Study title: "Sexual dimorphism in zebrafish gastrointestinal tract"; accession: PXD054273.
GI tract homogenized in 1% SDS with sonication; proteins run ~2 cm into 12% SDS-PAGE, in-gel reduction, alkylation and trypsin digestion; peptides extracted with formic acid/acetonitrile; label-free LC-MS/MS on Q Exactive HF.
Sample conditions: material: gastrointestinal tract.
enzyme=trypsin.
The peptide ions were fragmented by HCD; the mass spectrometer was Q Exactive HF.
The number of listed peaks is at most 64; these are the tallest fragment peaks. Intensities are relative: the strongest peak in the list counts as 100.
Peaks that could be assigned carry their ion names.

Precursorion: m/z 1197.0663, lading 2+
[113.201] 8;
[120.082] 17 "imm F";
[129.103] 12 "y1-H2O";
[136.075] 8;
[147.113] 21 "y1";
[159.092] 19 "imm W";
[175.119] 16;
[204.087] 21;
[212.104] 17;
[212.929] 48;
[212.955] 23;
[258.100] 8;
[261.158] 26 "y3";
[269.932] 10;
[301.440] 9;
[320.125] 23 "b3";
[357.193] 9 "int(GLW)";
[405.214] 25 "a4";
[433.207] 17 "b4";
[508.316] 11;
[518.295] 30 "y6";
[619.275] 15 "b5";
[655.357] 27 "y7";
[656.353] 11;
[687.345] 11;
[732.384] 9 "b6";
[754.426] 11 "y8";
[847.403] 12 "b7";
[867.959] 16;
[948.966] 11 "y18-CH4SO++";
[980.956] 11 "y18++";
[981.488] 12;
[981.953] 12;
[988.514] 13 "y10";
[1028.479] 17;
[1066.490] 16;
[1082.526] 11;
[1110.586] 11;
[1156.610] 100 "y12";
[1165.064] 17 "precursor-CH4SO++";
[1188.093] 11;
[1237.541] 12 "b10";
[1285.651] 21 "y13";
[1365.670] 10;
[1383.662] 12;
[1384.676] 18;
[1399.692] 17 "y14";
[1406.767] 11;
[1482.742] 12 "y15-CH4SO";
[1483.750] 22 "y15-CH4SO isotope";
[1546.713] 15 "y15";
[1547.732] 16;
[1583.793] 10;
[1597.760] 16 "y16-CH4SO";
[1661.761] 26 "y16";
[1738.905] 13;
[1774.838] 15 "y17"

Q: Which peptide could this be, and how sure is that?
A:
* FDGLWIDM(+15.99)NEPASFVHGTVGGK | 0.99

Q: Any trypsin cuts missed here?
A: No missed sites.

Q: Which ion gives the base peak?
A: m/z 1156.610 is identified as y12, representing the last 12 residues (PASFVHGTVGGK), charge 1+.

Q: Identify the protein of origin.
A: Sucrase-isomaltase, intestinal (si, A0AC58HWA7), residues 1370 to 1391.